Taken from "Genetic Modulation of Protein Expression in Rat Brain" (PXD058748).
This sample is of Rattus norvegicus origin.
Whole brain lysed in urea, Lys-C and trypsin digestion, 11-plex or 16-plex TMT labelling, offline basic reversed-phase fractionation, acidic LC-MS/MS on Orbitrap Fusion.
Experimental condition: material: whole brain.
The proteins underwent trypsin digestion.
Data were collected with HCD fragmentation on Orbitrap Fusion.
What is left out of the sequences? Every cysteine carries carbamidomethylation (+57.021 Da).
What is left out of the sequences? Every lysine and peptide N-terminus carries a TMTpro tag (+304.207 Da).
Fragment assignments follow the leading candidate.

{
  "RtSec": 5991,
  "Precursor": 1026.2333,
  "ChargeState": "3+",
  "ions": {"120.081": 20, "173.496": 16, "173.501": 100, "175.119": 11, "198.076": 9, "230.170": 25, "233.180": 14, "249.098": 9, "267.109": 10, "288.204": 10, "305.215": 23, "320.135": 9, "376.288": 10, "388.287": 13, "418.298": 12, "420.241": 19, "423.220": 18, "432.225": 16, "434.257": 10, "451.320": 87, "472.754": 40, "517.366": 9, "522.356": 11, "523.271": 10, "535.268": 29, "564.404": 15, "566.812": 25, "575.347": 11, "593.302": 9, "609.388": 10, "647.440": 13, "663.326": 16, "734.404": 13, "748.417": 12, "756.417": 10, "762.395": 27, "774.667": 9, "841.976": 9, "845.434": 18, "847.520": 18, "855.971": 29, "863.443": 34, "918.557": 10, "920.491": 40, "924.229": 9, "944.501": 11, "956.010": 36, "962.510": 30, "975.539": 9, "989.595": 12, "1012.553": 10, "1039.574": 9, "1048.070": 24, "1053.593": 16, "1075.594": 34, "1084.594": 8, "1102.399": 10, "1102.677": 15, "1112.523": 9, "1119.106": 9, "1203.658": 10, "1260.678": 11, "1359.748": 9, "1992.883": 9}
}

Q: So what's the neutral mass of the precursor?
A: Applying (m/z − 1.00728) × 3 yields 3075.678 Da.

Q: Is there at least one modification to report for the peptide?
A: Yes, it carries oxidation on M22.

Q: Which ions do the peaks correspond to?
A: 451.320 y1, 920.491 b15(2+), 956.010 b16(2+), 863.443 b5, 1075.594 b7, 962.510 b6, 855.971 b14(2+), 535.268 b2, 762.395 b4, 1048.070 b18(2+), 305.215 cleaved tag, 420.241 b1, 847.520 y5-CH4SO, 845.434 b5-H2O, 663.326 b3, 1053.593 y7, 1102.677 y8-CH4SO, 564.404 y2, 647.440 y3-CH4SO, 734.404 a4, 989.595 y7-CH4SO, 944.501 b6-H2O, 1260.678 b10, 918.557 y6-CH4SO, 1012.553 b17(2+), 1203.658 b9, 267.109 internal HE, 1119.106 b20(2+), 1359.748 b11, 249.098 internal HE-H2O

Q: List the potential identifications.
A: DDQVTVIGAGVTLHEALAAAEM[Oxidation]LK 99%

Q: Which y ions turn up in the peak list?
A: y1, y2 and y7.

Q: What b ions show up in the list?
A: b1, b2, b3, b4, b5, b6, b7, b9, b10, b11, b14, b15, b16, b17, b18 and b20.

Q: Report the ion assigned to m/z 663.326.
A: The signal at m/z 663.326 corresponds to b3, namely the first 3 residues (DDQ), charge 1+.

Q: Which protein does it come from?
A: Transketolase (Tkt, P50137), residues 500 to 523.